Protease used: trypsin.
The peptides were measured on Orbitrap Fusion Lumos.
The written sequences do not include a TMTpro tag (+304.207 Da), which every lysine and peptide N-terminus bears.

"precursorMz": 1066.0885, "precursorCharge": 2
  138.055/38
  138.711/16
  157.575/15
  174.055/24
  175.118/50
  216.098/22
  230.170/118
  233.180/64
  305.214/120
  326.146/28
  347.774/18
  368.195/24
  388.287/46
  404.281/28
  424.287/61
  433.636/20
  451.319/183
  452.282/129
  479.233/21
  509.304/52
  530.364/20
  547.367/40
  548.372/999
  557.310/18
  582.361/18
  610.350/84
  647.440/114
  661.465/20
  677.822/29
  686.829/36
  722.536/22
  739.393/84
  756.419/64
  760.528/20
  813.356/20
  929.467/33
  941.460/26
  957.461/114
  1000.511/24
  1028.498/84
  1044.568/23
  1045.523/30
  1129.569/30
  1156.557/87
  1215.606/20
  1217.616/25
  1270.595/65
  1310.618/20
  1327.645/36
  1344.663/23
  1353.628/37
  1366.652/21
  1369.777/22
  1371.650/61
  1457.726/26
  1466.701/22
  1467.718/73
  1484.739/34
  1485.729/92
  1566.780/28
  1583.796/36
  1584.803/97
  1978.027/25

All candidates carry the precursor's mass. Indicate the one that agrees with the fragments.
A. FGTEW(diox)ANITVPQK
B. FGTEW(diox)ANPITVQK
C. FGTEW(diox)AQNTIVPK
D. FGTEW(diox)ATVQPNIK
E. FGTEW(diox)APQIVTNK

FGTEW(diox)AQNTIVPK, option C. How many b and y ions match? 7 for A, 7 for B, 15 for C, 8 for D and 7 for E.

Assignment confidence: 90%
Peak identities:
* 216.10 = internal-NT
* 305.21 = intact tag
* 424.29 = a1
* 451.32 = y1
* 452.28 = b1
* 509.30 = b2
* 530.36 = y2-18
* 548.37 = y2
* 582.36 = a3
* 610.35 = b3
* 647.44 = y3
* 739.39 = b4
* 760.53 = y4
* 929.47 = a5
* 957.46 = b5
* 1000.51 = a6
* 1028.50 = b6
* 1156.56 = b7
* 1270.60 = b8
* 1353.63 = b9-18
* 1371.65 = b9
* 1467.72 = b10-17
* 1484.74 = b10
* 1566.78 = b11-17
* 1583.80 = b11